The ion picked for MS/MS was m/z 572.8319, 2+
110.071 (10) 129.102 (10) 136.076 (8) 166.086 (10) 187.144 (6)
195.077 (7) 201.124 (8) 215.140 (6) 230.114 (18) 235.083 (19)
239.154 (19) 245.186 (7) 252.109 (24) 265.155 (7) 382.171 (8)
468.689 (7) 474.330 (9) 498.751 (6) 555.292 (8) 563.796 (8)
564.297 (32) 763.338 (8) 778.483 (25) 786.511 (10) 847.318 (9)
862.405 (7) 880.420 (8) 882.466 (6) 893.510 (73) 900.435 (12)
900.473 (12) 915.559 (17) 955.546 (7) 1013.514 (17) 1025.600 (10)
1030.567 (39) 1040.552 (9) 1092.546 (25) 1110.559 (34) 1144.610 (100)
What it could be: {"TQENVVKTLL": "90%"}
Monoisotopic mass: 1143.6499 Da | Error: -0.6 ppm | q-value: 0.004 | Species: Homo sapiens | Observed mass: 1143.649 Da
Interpreted peaks: 230.114 [b2] | 245.186 [y2] | 474.330 [y4] | 786.511 [y7] | 882.466 [b8-H2O] | 900.473 [b8] | 915.559 [y8] | 1025.600 [y9-H2O]
Probable co-eluting peptide: NHDTLRYLL (2+), giving 252.109 [b2] | 778.483 [y6] | 893.510 [y7] | 900.435 [b7] | 1013.514 [b8] | 1030.567 [y8]

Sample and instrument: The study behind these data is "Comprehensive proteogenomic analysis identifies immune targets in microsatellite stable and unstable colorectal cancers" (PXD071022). Source organism: Homo sapiens. Peptides analyzed as is, no protease digest. For these measurements the instrument was Orbitrap Ascend.